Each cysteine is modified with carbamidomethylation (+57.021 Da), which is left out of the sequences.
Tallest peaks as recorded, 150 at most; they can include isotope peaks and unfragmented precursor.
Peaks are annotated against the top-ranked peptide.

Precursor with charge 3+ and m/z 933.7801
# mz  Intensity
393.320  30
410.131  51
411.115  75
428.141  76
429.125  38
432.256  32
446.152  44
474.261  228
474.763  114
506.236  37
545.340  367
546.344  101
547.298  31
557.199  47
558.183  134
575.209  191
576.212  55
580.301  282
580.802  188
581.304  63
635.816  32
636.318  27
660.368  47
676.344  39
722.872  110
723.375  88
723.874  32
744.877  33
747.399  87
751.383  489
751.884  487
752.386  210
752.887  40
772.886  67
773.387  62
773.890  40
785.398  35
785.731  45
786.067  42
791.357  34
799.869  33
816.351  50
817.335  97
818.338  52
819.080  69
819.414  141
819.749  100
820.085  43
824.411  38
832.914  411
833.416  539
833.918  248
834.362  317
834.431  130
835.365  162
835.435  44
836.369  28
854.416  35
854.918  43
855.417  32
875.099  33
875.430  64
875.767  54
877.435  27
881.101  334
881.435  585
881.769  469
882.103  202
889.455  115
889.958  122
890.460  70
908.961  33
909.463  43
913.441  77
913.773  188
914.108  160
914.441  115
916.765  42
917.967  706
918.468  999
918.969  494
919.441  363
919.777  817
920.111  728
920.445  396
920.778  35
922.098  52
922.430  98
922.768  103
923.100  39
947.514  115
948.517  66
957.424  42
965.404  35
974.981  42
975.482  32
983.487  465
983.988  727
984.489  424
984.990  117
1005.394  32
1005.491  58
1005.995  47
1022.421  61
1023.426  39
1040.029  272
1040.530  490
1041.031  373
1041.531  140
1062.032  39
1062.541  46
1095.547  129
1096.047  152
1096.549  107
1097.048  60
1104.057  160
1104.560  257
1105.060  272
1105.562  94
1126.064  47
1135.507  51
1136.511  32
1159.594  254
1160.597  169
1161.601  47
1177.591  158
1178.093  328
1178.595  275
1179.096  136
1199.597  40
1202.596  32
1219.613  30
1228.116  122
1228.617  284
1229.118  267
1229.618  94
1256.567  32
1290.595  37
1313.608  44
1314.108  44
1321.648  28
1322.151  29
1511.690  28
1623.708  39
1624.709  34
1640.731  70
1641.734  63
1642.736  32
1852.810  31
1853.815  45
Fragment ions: none
Shortlist: unidentified
Precursor neutral mass: 2798.318 Da

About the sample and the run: The sample analysed here came from Mus musculus. Sample details: genotype: humanized sickle cell disease (Townes); material: urinary exosomes. Protein digestion was performed with trypsin. The fragmentation method was CID, and the measurements were made on LTQ Orbitrap.